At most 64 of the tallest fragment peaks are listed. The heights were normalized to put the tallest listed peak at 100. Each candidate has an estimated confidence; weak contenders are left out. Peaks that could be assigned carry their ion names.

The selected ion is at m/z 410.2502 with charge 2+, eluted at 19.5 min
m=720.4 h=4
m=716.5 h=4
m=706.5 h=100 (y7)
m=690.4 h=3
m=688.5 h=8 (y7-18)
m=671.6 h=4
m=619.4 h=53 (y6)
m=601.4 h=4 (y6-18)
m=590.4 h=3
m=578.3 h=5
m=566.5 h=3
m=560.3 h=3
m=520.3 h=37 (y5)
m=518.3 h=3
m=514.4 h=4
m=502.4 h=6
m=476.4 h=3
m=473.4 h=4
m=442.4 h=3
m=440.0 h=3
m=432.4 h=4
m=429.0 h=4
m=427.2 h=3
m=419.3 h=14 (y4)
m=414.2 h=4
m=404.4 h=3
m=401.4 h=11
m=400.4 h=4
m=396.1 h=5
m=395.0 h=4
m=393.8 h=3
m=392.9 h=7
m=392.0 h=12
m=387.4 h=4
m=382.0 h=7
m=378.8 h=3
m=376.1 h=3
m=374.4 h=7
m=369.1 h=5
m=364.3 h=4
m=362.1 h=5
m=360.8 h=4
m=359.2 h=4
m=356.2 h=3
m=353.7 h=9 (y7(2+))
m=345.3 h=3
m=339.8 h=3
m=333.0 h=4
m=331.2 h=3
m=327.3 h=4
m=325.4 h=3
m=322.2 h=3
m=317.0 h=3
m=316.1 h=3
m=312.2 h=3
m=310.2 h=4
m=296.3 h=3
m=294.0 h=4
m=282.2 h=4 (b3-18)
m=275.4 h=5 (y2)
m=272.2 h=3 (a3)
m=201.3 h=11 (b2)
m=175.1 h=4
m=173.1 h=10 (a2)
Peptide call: ISVTGSKK (confidence 99%)
Modifications: none; Precursor mass error: -0.4 ppm; Share of listed intensity explained: 55%; Bond coverage: 5 of 7; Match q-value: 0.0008; Measured neutral mass: 818.486 Da

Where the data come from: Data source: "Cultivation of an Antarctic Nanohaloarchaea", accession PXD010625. Conditions of this sample: run type: fraction series; organism: Candidatus Nanohaloarchaeum antarcticus with Halorubrum lacusprofundi (enrichment co-culture); material: cells (whole cell protein extract); extract: SDS-PAGE gel slice, in-gel trypsin digest; fraction: gel slice 95-175 kDa. Digestion: trypsin. Measured on Orbitrap Fusion Lumos. Fragment masses are of low resolution, good to about 0.5 m/z.